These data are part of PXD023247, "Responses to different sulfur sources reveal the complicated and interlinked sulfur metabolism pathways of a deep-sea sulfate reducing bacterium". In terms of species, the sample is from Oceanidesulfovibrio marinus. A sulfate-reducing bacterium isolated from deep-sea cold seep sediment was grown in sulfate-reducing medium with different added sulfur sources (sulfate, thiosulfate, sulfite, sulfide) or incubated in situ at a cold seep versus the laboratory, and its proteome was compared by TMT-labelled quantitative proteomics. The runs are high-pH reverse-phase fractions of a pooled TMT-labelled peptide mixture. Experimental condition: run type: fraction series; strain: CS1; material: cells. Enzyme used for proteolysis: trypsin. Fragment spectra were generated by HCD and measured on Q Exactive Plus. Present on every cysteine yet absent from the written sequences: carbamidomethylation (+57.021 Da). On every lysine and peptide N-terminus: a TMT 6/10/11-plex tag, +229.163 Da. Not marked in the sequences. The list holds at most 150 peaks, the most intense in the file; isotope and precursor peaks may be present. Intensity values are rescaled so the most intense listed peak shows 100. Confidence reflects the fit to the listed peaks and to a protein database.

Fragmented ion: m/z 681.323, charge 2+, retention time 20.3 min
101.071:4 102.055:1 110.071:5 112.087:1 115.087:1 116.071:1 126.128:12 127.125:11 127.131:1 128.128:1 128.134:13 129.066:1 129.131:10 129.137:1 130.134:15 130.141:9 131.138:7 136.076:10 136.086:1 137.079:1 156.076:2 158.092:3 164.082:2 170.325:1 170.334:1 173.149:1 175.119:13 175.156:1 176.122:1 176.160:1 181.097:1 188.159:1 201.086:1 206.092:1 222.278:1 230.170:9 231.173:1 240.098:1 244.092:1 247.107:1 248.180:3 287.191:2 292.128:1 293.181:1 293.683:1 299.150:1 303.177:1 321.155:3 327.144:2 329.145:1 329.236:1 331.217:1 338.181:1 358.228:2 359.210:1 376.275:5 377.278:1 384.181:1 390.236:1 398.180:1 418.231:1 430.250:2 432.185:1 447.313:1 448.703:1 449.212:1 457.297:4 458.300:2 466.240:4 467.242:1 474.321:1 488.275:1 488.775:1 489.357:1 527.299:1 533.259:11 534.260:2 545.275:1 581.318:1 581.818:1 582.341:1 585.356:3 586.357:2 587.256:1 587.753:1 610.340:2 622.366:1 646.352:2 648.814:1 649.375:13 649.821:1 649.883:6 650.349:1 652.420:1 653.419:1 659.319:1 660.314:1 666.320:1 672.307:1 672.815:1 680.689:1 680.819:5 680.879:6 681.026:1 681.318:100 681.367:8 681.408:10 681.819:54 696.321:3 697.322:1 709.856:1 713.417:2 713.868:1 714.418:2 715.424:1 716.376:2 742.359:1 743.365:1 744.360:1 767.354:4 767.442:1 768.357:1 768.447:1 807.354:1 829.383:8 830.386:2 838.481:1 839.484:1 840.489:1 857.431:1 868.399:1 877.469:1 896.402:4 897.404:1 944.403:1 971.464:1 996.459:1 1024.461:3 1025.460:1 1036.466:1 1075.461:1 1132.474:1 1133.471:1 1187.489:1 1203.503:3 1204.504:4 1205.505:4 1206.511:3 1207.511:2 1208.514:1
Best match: GMDYAEQYR
Estimated confidence: 99%
Modified residues: only the fixed ones | Backbone bonds with an ion: 8 of 8 | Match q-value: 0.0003 | Peptide ends: one end was not made by the enzyme
Peak assignments:
- Q immonium, 101.071
- E immonium, 102.055
- R-NH3 immonium, 112.087
- reporter, 126.128
- reporter, 127.125
- reporter, 127.131
- reporter, 128.128
- reporter, 128.134
- reporter, 129.131
- reporter, 129.137
- reporter, 130.134
- reporter, 130.141
- reporter, 131.138
- Y immonium, 136.076
- Y immonium+i, 137.079
- y1-NH3, 158.092
- y1, 175.119
- y1+i, 176.122
- tag ion, 230.170
- tag ion+i, 231.173
- b1, 287.191
- y2-NH3, 321.155
- internal-AEQ, 329.145
- y2, 338.181
- a2, 390.236
- b2, 418.231
- y3-NH3, 449.212
- y3, 466.240
- y3+i, 467.242
- b3, 533.259
- b3+i, 534.260
- y5, 666.320
- prec^2, 681.318
- prec^2+i, 681.819
- b4, 696.321
- b4+i, 697.322
- b5, 767.354
- b5+i, 768.357
- y6, 829.383
- y6+i, 830.386
- b6, 896.402
- b6+i, 897.404
- y7, 944.403
- a7, 996.459
- b7, 1024.461
- b7+i, 1025.460